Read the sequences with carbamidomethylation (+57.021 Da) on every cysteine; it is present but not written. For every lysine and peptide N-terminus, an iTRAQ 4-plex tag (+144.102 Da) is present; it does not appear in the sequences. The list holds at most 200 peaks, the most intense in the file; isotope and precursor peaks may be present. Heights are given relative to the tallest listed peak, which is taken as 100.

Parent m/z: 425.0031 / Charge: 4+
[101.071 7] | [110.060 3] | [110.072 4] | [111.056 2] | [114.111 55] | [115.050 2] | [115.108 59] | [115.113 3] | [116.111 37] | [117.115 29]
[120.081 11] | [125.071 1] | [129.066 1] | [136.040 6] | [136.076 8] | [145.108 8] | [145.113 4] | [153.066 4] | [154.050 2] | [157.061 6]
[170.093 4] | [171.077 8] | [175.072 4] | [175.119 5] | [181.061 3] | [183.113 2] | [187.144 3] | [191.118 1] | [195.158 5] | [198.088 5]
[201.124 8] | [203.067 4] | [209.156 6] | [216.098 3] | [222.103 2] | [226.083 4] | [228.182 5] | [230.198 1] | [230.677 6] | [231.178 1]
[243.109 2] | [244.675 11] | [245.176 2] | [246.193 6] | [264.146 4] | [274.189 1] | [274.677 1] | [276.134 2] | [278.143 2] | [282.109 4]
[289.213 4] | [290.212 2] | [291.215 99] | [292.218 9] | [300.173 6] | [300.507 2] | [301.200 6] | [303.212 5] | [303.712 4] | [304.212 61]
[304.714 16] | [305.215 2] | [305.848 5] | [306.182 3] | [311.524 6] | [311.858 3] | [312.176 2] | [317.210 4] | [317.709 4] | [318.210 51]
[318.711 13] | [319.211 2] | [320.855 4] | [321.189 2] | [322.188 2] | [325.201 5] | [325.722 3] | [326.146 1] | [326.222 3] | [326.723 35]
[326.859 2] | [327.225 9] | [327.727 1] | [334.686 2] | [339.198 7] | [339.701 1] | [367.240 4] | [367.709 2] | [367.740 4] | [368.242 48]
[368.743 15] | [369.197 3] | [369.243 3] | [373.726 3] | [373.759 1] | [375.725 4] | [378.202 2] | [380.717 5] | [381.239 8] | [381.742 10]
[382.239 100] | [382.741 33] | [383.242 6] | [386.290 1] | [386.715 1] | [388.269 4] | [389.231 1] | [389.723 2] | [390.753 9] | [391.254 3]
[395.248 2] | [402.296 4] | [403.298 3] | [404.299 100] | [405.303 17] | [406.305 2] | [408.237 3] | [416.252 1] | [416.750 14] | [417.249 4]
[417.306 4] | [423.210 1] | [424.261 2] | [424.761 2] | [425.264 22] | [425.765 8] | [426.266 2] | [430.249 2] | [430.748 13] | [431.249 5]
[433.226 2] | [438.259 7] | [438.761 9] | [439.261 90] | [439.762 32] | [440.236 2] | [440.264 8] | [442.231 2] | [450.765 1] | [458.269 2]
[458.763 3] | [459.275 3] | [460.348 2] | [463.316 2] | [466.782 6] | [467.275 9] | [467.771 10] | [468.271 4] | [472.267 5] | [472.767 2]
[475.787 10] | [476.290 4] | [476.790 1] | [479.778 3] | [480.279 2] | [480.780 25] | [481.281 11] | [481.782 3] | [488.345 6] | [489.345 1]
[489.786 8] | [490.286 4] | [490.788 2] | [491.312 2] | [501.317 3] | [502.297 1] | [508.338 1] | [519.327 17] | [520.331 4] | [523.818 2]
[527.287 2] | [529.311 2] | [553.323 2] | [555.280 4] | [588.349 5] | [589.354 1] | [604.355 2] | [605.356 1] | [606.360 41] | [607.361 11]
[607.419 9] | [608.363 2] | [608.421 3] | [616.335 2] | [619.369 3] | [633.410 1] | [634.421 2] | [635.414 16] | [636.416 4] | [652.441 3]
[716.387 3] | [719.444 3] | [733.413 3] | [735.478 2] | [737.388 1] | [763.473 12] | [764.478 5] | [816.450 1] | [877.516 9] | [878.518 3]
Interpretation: KAFQNTLSDLK
Estimated confidence: 99%
Runners-up: nothing close
Mods: only the fixed ones; Formula: C68[13C]9H129N18[15N]3O21; Monoisotopic mass: 1695.9885 Da; Precursor mass error: -3.1 ppm; Matched intensity: 63%; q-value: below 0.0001; Order not fixed by the main ion series: none
Ion assignments:
ion	m/z
imm Q	101.071
reporter	114.111
reporter	115.108
reporter	115.113
reporter	116.111
reporter	117.115
imm F	120.081
whole tag	145.108
int SD-28	175.072
int LS-18	183.113
int NT-18	198.088
int LS	201.124
int SD	203.067
b1^2	209.156
int NT	216.098
int QN	243.109
b2^2	244.675
b2^2 M+1	245.176
y1-17	274.189
int FQ	276.134
y1	291.215
y1 M+1	292.218
b3^2	318.210
b3^2 M+1	318.711
b3^2 M+2	319.211
b4-17^2	373.726
b4^2	382.239
b4^2 M+1	382.741
b4^2 M+2	383.242
y2-18	386.290
y2	404.299
y2 M+1	405.303
y2 M+2	406.305
b1	417.306
b5-17^2	430.748
b5-17^2 M+1	431.249
b5^2	439.261
b5^2 M+1	439.762
b5^2 M+2	440.264
y7-18^2	458.763
a2	460.348
y7^2	467.771
y7^2 M+1	468.271
b6-18^2	480.780
b6-18^2 M+1	481.281
b6-18^2 M+2	481.782
b2	488.345
b2 M+1	489.345
b6^2	489.786
b6^2 M+1	490.286
b6^2 M+2	490.788
y3-18	501.317
y3-17	502.297
y3	519.327
y3 M+1	520.331
y4-18	588.349
y4-18 M+1	589.354
y4	606.360
y4 M+1	607.361
a3	607.419
y4 M+2	608.363
a3 M+1	608.421
b3	635.414
b3 M+1	636.416
y5	719.444
a4	735.478
b4	763.473
b4 M+1	764.478
b5	877.516
b5 M+1	878.518

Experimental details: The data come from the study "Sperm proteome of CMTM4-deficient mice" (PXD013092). Origin (species): Mus musculus. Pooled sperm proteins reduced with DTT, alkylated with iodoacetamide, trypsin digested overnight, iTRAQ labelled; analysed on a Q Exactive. Sample conditions: material: sperm; itraq mix: Cmtm4 knockout and wild type. Proteins were subjected to digestion with trypsin. Instrument of acquisition: Q Exactive.